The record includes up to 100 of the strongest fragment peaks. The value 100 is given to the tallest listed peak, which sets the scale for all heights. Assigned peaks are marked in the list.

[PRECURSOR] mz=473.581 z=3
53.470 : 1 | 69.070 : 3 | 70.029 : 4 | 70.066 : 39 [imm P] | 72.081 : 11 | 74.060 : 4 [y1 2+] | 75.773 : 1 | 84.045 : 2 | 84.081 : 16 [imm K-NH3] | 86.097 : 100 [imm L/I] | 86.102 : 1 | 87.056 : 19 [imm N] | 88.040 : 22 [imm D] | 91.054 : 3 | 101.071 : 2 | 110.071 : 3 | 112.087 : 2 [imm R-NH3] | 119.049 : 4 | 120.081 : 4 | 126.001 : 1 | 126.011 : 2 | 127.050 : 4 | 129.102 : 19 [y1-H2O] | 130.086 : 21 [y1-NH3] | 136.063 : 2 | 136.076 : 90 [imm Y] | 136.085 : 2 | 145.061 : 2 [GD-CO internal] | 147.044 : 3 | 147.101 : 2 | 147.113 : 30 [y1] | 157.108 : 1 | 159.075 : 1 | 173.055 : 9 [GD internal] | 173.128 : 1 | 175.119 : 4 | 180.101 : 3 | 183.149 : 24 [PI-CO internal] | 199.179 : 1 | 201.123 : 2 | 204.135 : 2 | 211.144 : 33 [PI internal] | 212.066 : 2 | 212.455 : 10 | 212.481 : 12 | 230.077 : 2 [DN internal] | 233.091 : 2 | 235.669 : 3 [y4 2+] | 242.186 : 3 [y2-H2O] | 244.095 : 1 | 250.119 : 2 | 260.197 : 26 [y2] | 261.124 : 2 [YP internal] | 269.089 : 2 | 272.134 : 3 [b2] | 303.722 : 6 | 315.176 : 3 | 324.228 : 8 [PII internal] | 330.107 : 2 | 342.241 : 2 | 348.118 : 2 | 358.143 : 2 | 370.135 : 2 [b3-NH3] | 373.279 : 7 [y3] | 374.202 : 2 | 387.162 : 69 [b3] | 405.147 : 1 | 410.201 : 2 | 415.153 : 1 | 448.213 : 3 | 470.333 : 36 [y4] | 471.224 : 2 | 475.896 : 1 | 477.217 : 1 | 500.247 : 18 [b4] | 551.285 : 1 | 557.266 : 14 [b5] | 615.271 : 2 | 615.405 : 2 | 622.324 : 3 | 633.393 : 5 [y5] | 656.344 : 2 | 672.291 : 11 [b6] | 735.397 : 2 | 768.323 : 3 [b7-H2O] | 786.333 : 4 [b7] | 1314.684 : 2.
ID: RDDLGDNYPIIK
Probability: 99%
Other possibilities: -
Modified residues: none; Matched intensity: 82%; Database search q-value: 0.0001; Source protein: Lysine--tRNA ligase (lysS, A0ABN9YSJ0); Species: Fructobacillus tropaeoli; Measured neutral mass: 1417.721 Da

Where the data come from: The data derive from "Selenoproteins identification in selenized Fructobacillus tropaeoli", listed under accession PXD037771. The sample analysed here came from Fructobacillus tropaeoli. Sample details: strain: CRL 2034; material: cell-free extract; medium: MRSf; time: 24 h growth; extract: size-exclusion chromatography selenium peak fraction, trypsin digest. Proteins were subjected to digestion with trypsin. Instrument and fragmentation method: Q Exactive HF, HCD.